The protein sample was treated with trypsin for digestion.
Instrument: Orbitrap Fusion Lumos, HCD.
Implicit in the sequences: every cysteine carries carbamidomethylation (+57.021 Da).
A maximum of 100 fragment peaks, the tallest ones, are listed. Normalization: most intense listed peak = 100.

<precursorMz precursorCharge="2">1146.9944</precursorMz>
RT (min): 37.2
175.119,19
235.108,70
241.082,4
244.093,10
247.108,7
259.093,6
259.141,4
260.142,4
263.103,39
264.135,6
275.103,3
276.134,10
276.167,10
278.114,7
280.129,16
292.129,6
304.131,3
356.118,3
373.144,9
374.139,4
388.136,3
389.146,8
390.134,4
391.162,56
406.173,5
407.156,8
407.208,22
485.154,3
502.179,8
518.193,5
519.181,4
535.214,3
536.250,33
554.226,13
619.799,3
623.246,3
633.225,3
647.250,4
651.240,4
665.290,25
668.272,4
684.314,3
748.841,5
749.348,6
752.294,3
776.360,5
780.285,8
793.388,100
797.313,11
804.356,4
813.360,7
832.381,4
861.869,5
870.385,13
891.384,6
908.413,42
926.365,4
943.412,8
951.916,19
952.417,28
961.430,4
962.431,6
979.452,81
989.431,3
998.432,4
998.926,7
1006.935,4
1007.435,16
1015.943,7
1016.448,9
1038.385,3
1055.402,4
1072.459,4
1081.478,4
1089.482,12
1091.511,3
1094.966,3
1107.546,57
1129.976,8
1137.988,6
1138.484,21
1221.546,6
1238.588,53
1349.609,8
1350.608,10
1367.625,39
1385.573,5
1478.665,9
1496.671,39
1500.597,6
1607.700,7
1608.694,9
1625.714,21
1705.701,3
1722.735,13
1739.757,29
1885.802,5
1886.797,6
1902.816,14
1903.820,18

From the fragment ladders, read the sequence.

The precursor m/z of 1146.9944 at charge 2+ translates to a neutral mass of 2291.974 Da.

The y ladder begins at 19.018 (water plus a proton) and is read from the C-terminus:
y1 175.119: +156.101 = R
y2 276.167: +101.048 = T
y3 407.208: +131.041 = M
y4 536.250: +129.042 = E
y5 665.290: +129.040 = E
y6 793.388: +128.098 = K
y7 908.413: +115.025 = D
y8 979.452: +71.039 = A
y9 1107.546: +128.094 = K
y10 1238.588: +131.042 = M
y11 1367.625: +129.037 = E
y12 1496.671: +129.046 = E
y13 1625.714: +129.043 = E
y14 1739.757: +114.043 = N
y15 1902.816: +163.059 = Y
Subtract the last y ion from the whole peptide (MH+): 390.17 = an unassigned stretch

Reading from the N-terminal end, the b series starts at a proton (1.007):
b2 263.103: +262.096 = possibly D + F, or M + M
b3 391.162: +128.059 = Q
b4 554.226: +163.064 = Y
b5 668.272: +114.046 = N
b6 797.313: +129.041 = E
b7 926.365: +129.052 = E
b8 1055.402: +129.037 = E
b 1385.573: +330.171 = an unassigned stretch
b 1500.597: +115.024 = D

These singly charged ions give only part of the sequence: [gap 262.096]QYNEEEMKADKEEMTR.

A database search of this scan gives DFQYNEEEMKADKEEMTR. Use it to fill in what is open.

The gap of 262.096 is DF, calculated 262.095.
Whole peptide: calculated 2291.967 Da, measured 2291.974.

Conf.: 99%
Annotated peaks:
- y1, 175.119
- y2, 276.167
- y3, 407.208
- y4, 536.250
- y5, 665.290
- y6, 793.388
- y7, 908.413
- y8, 979.452
- y9, 1107.546
- y10, 1238.588
- y10++, 619.799
- y11, 1367.625
- y11++, 684.314
- y12, 1496.671
- y12++, 748.841
- y13, 1625.714
- y13++, 813.360
- y14, 1739.757
- y14++, 870.385
- y15, 1902.816
- y15++, 951.916
- y16++, 1015.943
- y17++, 1089.482
- b2, 263.103
- b3, 391.162
- b4, 554.226
- b5, 668.272
- b6, 797.313
- b7, 926.365
- b8, 1055.402
- b11, 1385.573
- b12, 1500.597
- b15, 1886.797
- y2-NH3, 259.141
- y6-NH3, 776.360
- y7-NH3, 891.384
- y8-H2O, 961.430
- y8-NH3, 962.431
- y11-H2O, 1349.609
- y11-NH3, 1350.608
- y12-H2O, 1478.665
- y13-H2O, 1607.700
- y13-NH3, 1608.694
- y13-H2O++, 804.356
- y14-NH3, 1722.735
- y14-NH3++, 861.869
- y15-NH3, 1885.802
- y15-NH3++, 943.412
- y16-H2O++, 1006.935
- y16-NH3++, 1007.435
- b3-NH3, 374.139
- b5-NH3, 651.240
- b6-NH3, 780.285
- a2, 235.108
- p-H2O++, 1137.988
- p-NH3++, 1138.484
- int(EE-H2O), 241.082
- int(NE), 244.093
- int(EE), 259.093
- int(MK), 260.142
- int(QY-CO), 264.135
- int(FQ), 276.134
- int(YN), 278.114
- int(QY), 292.129
- int(EEE), 388.136
- int(YNE-H2O), 389.146
- int(EEM), 390.134
- int(QYN), 406.173
- int(YNE), 407.156
- int(NEEE), 502.179
- int(QYNE), 535.214
- y12++ M+1, 749.348
- y15++ M+1, 952.417
- y16++ M+1, 1016.448
- y15 M+1, 1903.820